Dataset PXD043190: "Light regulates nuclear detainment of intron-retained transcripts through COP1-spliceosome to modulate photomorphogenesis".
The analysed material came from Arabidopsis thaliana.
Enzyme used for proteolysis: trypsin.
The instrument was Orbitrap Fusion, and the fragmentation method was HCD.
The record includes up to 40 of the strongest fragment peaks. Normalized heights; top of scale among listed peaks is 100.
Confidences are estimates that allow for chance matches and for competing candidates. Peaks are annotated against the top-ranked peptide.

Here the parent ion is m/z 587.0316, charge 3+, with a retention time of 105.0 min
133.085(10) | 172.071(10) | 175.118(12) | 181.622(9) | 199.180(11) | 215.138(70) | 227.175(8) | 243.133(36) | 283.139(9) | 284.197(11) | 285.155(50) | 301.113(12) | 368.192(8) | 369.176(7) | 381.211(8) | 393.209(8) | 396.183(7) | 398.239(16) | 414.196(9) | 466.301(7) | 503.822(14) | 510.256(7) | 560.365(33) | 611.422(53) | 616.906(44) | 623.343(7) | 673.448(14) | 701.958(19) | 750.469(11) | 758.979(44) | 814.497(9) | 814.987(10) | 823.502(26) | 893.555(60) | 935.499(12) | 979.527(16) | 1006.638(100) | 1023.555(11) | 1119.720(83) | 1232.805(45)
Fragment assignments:
- 175.118: y1 +R
- 611.422: y5
- 893.555: y8 +N[-17.0265]GK
- 1006.638: y9 +L
- 503.822: y9^2+
- 1119.720: y10 +L
- 560.365: y10^2+
- 1232.805: y11 +L
- 616.906: y11^2+
- 673.448: y12^2+ +L
- 701.958: y13^2+ +G
- 758.979: y14^2+ +N
- 823.502: y15^2+ +E
- 243.133: b2 +IE
- 414.196: b4 +NG
- 750.469: y14-17^2+
- 814.497: y15-18^2+
- 814.987: y15-17^2+
- 396.183: b4-18
- 510.256: b5-17
- 623.343: b6-17
- 215.138: a2
- 172.071: int(NG)
- 199.180: int(LL-28)
- 227.175: int(LL)
- 283.139: int(N[-17.0265]GK)
- 284.197: int(GLL)
- 285.155: int(NGL)
- 301.113: int(ENG)
- 381.211: int(LLN[-17.0265]G)
- 398.239: int(NGLL)
Suggested sequence: IENGLLLLN[-17.0265]GKPLLIR
Assignment confidence: 75%